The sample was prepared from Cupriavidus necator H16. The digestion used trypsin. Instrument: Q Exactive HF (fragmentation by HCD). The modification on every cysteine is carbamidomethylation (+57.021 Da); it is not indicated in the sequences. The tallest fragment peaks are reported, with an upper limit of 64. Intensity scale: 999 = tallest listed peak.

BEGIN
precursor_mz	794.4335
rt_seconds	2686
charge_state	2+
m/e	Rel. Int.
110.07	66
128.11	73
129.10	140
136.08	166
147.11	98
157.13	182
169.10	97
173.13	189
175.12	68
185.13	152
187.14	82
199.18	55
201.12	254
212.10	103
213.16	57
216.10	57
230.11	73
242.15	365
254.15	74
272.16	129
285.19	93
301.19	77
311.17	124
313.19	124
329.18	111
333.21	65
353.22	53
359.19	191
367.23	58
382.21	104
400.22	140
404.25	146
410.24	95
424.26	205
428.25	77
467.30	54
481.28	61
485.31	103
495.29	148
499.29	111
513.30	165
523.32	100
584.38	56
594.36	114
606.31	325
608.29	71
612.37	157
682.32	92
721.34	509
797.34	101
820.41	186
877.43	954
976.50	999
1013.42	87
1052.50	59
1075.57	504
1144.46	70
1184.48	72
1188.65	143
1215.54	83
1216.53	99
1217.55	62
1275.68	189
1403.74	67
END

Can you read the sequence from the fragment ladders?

Precursor: m/z 794.4335; charge: 2+; neutral mass: 1586.852 Da.

Beginning at water plus a proton (19.018), read the y ions from the C-terminus:
y1 147.11: +128.09 = K
y3 333.21: +186.10 = maybe S + V; order not shown
y4 404.25: +71.04 = A
y6 606.31: +202.06 = maybe A + M, or D + S; order not shown
y7 721.34: +115.03 = possibly D
y8 820.41: +99.07 = V
y9 877.43: +57.02 = G
y10 976.50: +99.07 = V
y11 1075.57: +99.07 = V
y12 1188.65: +113.08 = L/I
y13 1275.68: +87.03 = S
y? 1403.74: +128.06 = maybe Q, or A + G; order not shown
End of the y ladder to MH+: 184.12 = maybe A + L/I; order not shown

From the N-terminus, the b series, with one proton (1.007) as its origin:
b2 185.13: +184.12 = maybe A + L/I; order not shown
b3 242.15: +57.02 = G
b4 313.19: +71.04 = A
b5 400.22: +87.03 = S
b6 513.30: +113.08 = L/I
b7 612.37: +99.07 = V

These singly charged ions give only part of the sequence: {184.12}GASLVVGV{115.03}{202.06}A{186.10}K. L stands for leucine or isoleucine, which have the same mass.

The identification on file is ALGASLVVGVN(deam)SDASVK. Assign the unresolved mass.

AL weighs 184.121, for the gap of 184.12.
N(deam) weighs 115.027, for the gap of 115.03.
SD weighs 202.059, for the gap of 202.06.
SV weighs 186.100, for the gap of 186.10.
Peptide mass: 1586.852 Da (calculated).

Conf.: secure
Peak assignments:
| m/z | ion |
|---|---|
| 129.10 | y1-H2O |
| 147.11 | y1 |
| 157.13 | a2 |
| 173.13 | int(SL-CO) |
| 185.13 | b2 |
| 201.12 | int(SL) |
| 213.16 | int(LV) |
| 216.10 | int(GAS) |
| 242.15 | b3 |
| 254.15 | int(ASL-H2O) |
| 272.16 | int(ASL) |
| 285.19 | a4 |
| 313.19 | b4 |
| 329.18 | int(LGAS) |
| 333.21 | y3 |
| 382.21 | b5-H2O |
| 400.22 | b5 |
| 404.25 | y4 |
| 485.31 | a6 |
| 495.29 | b6-H2O |
| 513.30 | b6 |
| 584.38 | a7 |
| 594.36 | b7-H2O |
| 606.31 | y6 |
| 612.37 | b7 |
| 721.34 | y7 |
| 820.41 | y8 |
| 877.43 | y9 |
| 976.50 | y10 |
| 1075.57 | y11 |
| 1188.65 | y12 |
| 1275.68 | y13 |
| 1403.74 | y15 |